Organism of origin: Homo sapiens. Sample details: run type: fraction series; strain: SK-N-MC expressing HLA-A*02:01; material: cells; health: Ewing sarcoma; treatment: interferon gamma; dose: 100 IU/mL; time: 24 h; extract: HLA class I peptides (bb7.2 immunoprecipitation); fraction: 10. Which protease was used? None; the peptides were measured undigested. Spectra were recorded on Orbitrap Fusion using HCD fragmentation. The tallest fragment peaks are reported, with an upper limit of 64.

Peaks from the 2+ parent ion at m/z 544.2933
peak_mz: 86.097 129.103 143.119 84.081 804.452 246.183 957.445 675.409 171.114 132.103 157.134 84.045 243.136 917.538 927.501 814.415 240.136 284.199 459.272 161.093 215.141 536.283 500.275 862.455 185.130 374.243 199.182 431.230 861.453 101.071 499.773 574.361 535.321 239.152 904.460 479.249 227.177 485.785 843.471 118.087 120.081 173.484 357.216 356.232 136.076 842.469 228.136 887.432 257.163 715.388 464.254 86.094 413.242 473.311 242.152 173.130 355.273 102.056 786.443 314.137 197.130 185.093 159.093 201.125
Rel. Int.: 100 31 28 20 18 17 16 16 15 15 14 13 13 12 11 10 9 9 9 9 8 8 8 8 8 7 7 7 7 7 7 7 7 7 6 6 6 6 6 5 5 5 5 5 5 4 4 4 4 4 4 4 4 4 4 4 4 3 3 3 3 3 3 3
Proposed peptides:
  KLWEEQLAA [85%]
Calculated mass: 1086.5710 Da
Mass error: +1.0 ppm
Explained intensity: 31%
Cleavages seen: 3 of 8
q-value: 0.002
Measured neutral mass: 1086.572 Da
Order taken from the database: K1-Q6
What each peak is: immonium E-H2O 84.045 | immonium K-NH3 84.081 | immonium L/I 86.097 | immonium Q 101.071 | immonium E 102.056 | immonium W 159.093 | y2 161.093 | b7^2 464.254 | b8^2 499.773 | b8^2 M+1 500.275 | b6 814.415 | b7 927.501
Likely also present: GLLETTVQKV (2+), giving y1 118.087 | b2 171.114 | y2 246.183 | b3 284.199 | y3 374.243 | b4 413.242 | y4 473.311 | y5 574.361 | y6 675.409 | y7 804.452 | b8 842.469 | y8 917.538